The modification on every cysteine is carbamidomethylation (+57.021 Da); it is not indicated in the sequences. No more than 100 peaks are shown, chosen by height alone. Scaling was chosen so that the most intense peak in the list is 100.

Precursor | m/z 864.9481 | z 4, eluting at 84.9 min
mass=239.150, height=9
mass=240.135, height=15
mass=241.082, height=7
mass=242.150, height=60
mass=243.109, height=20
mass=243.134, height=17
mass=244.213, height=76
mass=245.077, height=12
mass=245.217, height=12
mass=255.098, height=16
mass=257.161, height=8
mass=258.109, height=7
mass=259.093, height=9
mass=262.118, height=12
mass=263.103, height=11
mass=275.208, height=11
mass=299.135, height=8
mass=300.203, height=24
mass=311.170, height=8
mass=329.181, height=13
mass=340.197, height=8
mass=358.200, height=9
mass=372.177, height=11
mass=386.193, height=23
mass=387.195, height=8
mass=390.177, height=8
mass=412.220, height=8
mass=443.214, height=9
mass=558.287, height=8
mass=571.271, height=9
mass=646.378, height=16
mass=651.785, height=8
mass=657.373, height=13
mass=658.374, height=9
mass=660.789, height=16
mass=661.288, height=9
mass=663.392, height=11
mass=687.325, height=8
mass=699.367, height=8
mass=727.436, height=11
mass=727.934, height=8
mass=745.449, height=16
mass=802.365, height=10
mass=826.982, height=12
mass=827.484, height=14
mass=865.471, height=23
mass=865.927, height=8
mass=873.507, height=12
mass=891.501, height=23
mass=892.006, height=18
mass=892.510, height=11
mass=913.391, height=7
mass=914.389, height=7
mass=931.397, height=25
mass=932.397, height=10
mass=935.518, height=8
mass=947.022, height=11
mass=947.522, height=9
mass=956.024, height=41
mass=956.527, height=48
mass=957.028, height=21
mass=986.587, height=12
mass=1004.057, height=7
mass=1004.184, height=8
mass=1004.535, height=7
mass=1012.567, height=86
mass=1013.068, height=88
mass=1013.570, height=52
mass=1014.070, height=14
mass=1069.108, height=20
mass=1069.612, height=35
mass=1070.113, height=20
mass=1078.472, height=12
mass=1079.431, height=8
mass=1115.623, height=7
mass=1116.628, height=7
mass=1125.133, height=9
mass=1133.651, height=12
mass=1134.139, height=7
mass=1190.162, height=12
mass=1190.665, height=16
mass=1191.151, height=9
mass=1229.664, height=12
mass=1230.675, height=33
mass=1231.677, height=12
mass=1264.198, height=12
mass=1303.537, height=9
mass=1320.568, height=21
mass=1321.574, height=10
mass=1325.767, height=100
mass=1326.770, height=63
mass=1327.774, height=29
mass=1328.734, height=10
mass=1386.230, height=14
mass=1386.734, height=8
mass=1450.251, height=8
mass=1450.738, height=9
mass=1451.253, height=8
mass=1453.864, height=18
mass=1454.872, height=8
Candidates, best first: {"IQSTQEDEFNQILEEAQKPLELQVEELKK": 0.99}
Modifications: none
Monoisotopic mass: 3455.7672 Da
Matched intensity: 71%
Cleavages seen: 20 of 28
Source protein: Uncharacterized protein (EHI_064640, C4M0D0)
Position in protein: 130-158
Species: Entamoeba histolytica
Ion assignments: 275.208 is y2, 646.378 is y5, 745.449 is y6, 873.507 is y7, 986.587 is y8, 1115.623 is y9, 1325.767 is y11, 663.392 is y11^2, 1453.864 is y12, 727.436 is y12^2, 826.982 is y14^2, 891.501 is y15^2, 956.024 is y16^2, 1012.567 is y17^2, 1069.108 is y18^2, 1190.162 is y20^2, 1450.251 is y24^2, 242.150 is b2, 329.181 is b3, 558.287 is b5, 687.325 is b6, 802.365 is b7, 931.397 is b8, 1078.472 is b9, 1320.568 is b11, 947.022 is y16-18^2, 1004.057 is y17-17^2, 311.170 is b3-18, 412.220 is b4-18, 913.391 is b8-18, 1303.537 is b11-17, 241.082 is int. EE-18, 243.109 is int. NQ, 243.134 is int. LE, 245.077 is int. ED, 257.161 is int. QK, 258.109 is int. QE, 259.093 is int. EE, 262.118 is int. FN, 372.177 is int. LEE, 390.177 is int. FNQ, 443.214 is int. LEEA, 727.934 is y12^2 isotope, 827.484 is y14^2 isotope, 892.006 is y15^2 isotope, 892.510 is y15^2 2nd isotope, 914.389 is b8-18 isotope, 932.397 is b8 isotope, 947.522 is y16-18^2 isotope, 956.527 is y16^2 isotope, 957.028 is y16^2 2nd isotope, 1013.068 is y17^2 isotope, 1013.570 is y17^2 2nd isotope, 1014.070 is y17^2 3rd isotope, 1069.612 is y18^2 isotope, 1070.113 is y18^2 2nd isotope, 1116.628 is y9 isotope, 1190.665 is y20^2 isotope, 1321.574 is b11 isotope, 1326.770 is y11 isotope, 1327.774 is y11 2nd isotope, 1454.872 is y12 isotope

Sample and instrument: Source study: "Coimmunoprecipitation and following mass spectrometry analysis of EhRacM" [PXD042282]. The analysed material came from Entamoeba histolytica HM-1:IMSS. Sample conditions: strain: HM-1:IMSS; material: trophozoites; genotype: empty vector (pEhEx-HA mock); treatment: DSP crosslinking; medium: BIS medium; extract: anti-HA co-immunoprecipitation eluate. Protease for the digest: trypsin. Measurements were performed with Orbitrap Fusion Lumos as the instrument.